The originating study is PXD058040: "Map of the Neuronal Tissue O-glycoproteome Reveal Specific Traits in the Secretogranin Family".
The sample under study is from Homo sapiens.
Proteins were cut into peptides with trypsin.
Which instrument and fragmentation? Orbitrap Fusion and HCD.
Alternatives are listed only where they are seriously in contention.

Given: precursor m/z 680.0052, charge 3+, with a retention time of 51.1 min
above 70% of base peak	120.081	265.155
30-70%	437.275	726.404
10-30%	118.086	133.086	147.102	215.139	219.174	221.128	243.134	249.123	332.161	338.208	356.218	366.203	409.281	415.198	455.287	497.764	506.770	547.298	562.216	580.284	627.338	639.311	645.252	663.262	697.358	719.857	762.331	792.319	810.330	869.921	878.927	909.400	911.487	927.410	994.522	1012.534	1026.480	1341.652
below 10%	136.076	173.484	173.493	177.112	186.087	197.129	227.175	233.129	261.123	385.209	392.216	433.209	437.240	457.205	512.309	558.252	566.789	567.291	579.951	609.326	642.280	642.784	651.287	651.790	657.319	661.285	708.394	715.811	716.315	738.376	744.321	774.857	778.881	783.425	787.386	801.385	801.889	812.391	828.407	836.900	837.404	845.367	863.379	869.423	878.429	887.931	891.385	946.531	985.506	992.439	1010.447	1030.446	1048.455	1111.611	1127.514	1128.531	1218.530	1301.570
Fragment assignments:
  118.086 y1
  120.081 imm. F
  136.076 imm. Y
  186.087 int. GQ
  215.139 a2
  221.128 int. TF-CO
  227.175 int. IL
  233.129 int. PY-CO
  243.134 b2
  249.123 int. TF
  261.123 int. PY
  265.155 y2
  332.161 int. PYA
  338.208 b3-H2O
  356.218 b3
  366.203 y3
  385.209 int. LVGD
  433.209 int. PYAT
  437.240 y4
  437.275 b4-H2O
  455.287 b4
  512.309 b5
  609.326 b6-H2O
  627.338 b6
  697.358 y6
  708.394 b7-H2O
  726.404 b7
  783.425 b8
  909.400 y8-H2O
  911.487 b9
  927.410 y8
  994.522 b10-H2O
  1012.534 b10
  1026.480 y9
  1341.652 b13
Putative peptide: EILVGDVGQTVDDPYATFV (confidence 0.99)
Chemical formula: C92H140N20O32
Calculated monoisotopic mass: 2036.9943 Da
Mass error: -0.2 ppm
Explained intensity: 54%
Species: Homo sapiens
Observed mass: 2036.994 Da
Residues whose order the peaks leave open: E1-I2, P14-Y15